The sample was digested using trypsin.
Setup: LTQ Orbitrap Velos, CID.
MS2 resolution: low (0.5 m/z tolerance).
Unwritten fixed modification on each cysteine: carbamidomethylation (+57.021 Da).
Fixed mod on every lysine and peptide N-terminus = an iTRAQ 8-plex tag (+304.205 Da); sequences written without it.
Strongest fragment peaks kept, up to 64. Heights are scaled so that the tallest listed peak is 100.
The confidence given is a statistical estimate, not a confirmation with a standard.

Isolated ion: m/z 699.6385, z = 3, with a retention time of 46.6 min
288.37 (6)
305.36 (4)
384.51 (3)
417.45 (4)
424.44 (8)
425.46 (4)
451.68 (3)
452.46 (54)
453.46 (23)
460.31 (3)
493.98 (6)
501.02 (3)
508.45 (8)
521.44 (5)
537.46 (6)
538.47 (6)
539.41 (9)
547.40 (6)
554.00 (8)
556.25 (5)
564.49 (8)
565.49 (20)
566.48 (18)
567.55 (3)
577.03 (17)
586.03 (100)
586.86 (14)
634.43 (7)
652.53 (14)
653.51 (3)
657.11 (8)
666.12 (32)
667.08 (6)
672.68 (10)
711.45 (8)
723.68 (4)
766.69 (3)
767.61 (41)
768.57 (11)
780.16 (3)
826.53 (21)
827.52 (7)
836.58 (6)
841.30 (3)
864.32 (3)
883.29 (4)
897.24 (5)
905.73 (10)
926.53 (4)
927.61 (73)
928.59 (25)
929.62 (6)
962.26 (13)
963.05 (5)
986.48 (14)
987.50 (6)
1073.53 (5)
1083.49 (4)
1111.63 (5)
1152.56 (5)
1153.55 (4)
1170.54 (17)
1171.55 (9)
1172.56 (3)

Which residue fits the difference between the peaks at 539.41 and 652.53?
They sit 113.12 apart, and that matches leucine or isoleucine (L/I) (residue mass 113.08).

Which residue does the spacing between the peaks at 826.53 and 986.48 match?
The peaks are 159.95 apart, matching cysteine (C) with carbamidomethylation with residue mass 160.03.

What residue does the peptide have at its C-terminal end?
That is arginine (R).

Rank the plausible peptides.
FSLDCPSCDM[+15.9949]M[+15.9949]ELR
Reliability: 99%

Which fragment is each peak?
288.37: y2, 417.45: y3, 424.44: a1, 452.46: b1, 493.98: y7++, 521.44: b2-H2O, 537.46: y8++, 539.41: b2, 564.49: y4, 577.03: y9-H2O++, 586.03: y9++, 652.53: b3, 653.51: b3 13C, 657.11: y10-H2O++, 666.12: y10++, 711.45: y5, 767.61: b10++ or b4, 780.16: y12++, 826.53: y6, 827.52: y6 13C, 905.73: b12++, 927.61: b5, 928.59: b5 13C, 962.26: b13++, 986.48: y7, 987.50: y7 13C, 1073.53: y8, 1111.63: b7, 1152.56: y9-H2O, 1170.54: y9, 1171.55: y9 13C

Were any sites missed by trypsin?
The peptide contains none.

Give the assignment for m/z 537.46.
m/z 537.46 is labelled y8++, which refers to the last 8 residues (SCDMMELR), charge 2+.

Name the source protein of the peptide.
Cell division cycle and apoptosis regulator protein 1 (Ccar1, D4A2P1, Rattus norvegicus), residues 366 to 379; the same sequence is also encoded elsewhere (other genes: 1).

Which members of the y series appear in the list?
y2, y3, y4, y5, y6, y7, y8, y9, y10 and y12.